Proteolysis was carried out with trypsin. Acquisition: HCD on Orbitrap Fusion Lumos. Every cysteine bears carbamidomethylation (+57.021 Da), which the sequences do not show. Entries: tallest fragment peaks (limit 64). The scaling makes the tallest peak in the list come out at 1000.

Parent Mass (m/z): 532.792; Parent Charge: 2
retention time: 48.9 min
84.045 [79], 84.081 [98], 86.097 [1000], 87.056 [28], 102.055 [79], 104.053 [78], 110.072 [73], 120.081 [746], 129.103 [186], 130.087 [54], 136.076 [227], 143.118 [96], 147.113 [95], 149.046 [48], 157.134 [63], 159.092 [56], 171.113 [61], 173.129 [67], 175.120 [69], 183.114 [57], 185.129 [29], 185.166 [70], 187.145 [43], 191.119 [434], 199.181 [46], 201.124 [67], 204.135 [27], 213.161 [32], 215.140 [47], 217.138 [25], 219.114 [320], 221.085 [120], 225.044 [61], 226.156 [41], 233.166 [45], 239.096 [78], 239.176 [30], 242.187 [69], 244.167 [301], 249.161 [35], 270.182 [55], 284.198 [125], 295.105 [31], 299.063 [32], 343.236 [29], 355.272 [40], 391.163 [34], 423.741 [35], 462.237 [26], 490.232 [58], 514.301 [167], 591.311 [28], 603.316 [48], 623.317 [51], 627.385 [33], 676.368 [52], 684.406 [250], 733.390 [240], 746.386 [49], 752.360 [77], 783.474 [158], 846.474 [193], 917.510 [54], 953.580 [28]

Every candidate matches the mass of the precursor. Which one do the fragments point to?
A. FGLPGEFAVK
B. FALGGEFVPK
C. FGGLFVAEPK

B

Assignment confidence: very high, 99%
Interpreted peaks: {"immonium E-18": 84.045, "immonium K-17": 84.081, "immonium L/I": 86.097, "immonium E": 102.055, "immonium F": 120.081, "y1-18": 129.103, "y1-17": 130.087, "internal-LG-28": 143.118, "y1": 147.113, "internal-AL-28": 157.134, "internal-LG": 171.113, "internal-AL": 185.129, "a2": 191.119, "b2": 219.114, "y2-18": 226.156, "y2": 244.167, "y3": 343.236, "internal-GGEF": 391.163, "y8^2+": 423.741, "y6": 676.368, "y7": 733.390, "y8": 846.474, "y9": 917.510}